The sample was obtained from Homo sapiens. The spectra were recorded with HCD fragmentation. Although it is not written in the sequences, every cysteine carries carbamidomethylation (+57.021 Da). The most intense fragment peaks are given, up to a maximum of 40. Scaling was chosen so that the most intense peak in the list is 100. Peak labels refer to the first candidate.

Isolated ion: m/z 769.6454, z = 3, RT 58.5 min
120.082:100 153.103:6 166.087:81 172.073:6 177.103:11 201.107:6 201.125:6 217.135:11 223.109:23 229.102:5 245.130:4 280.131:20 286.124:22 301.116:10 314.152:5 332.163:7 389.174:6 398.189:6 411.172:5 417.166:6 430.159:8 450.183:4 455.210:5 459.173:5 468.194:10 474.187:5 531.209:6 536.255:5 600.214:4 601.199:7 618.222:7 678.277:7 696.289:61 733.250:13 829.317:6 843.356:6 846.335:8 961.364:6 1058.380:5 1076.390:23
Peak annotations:
y1	166.09
y2	223.11
y3	280.13
y4	411.17
y5	468.19
y7	696.29
y8	843.36
b2	172.07
b3	301.12
b4	430.16
b6	618.22
b7	733.25
b8	846.34
b9	961.36
b10	1076.39
b6-H2O	600.21
b6-NH3	601.20
b10-H2O	1058.38
int. PM-CO	201.11
int. PF-CO	217.14
int. PM	229.10
int. PF	245.13
int. PMG	286.12
int. PFS-H2O	314.15
int. PFS	332.16
int. PMGM	417.17
int. DIDD	459.17
int. PMGMG	474.19
int. PMGMGG	531.21
int. PFSGF	536.26
immonium F	120.08
Putative peptide: NGEEGMDIDDPFSGFPMGMGGF (99%)
Elemental formula: C99H139N23O35S3
Calculated monoisotopic mass: 2305.8966 Da
Intensity explained: 90%
Protein: DnaJ homolog subfamily B member 1 (DNAJB1, P25685)
Organism: Homo sapiens
Observed mass: 2305.914 Da